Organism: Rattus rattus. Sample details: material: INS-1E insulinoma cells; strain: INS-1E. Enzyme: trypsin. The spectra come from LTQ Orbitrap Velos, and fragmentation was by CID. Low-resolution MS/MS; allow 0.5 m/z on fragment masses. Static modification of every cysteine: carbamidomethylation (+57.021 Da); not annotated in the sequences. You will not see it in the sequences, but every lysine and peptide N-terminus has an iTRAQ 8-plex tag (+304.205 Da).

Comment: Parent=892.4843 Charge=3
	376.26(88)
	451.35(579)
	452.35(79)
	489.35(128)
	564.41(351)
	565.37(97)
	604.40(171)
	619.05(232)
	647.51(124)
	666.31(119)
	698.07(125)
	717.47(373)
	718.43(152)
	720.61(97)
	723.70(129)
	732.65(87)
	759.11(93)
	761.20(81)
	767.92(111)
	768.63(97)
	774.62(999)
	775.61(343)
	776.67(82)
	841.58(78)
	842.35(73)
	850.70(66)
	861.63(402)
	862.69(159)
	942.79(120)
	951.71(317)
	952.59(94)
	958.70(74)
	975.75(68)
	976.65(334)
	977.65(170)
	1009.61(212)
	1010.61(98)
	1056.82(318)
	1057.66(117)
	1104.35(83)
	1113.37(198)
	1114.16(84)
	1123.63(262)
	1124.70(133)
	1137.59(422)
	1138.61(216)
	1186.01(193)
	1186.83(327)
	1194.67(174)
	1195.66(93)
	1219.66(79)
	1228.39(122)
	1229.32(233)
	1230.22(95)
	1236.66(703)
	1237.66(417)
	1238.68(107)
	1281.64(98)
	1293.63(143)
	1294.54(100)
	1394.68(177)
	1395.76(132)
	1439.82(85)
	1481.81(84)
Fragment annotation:
y1 +K	451.35
y2 +L	564.41
y4 +PL	774.62
y5 +S	861.63
y6 +D	976.65
y7 +M(ox)	1123.63
y8 +A	1194.67
y9 +S	1281.64
y11 +GT	1439.82
y11++	720.61
b1 +A	376.26
b2 +I	489.35
b3 +D	604.40
b4 +I	717.47
b6 +YE	1009.61
b7 +Q	1137.59
b8 +V	1236.66
b8++	619.05
b9 +G	1293.63
b9++	647.51
b10 +T	1394.68
b10++	698.07
b11 +S	1481.81
b13++ +AM(ox)	850.70
b15++ +DS	951.71
b17++ +PL	1056.82
b18++ +L	1113.37
y6-H2O	958.70
b8-NH3	1219.66
b11-H2O++	732.65
b12-H2O++	767.92
b13-H2O++	841.58
y1 isotope	452.35
y2 isotope	565.37
b4 isotope	718.43
y4 isotope	775.61
y5 isotope	862.69
y6 isotope	977.65
b6 isotope	1010.61
y7 isotope	1124.70
b7 isotope	1138.61
y8 isotope	1195.66
b8 isotope	1237.66
b9 isotope	1294.54
b10 isotope	1395.76
Candidate: AIDIYEQVGTSAM(ox)DSPLLK
ID confidence: 0.99
Formula: C104[13C]14H195N27[15N]2O38S | Intensity explained: 81% | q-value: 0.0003 | Measured neutral mass: 2674.431 Da | Residues whose order the peaks leave open: Y5-E6, P16-L17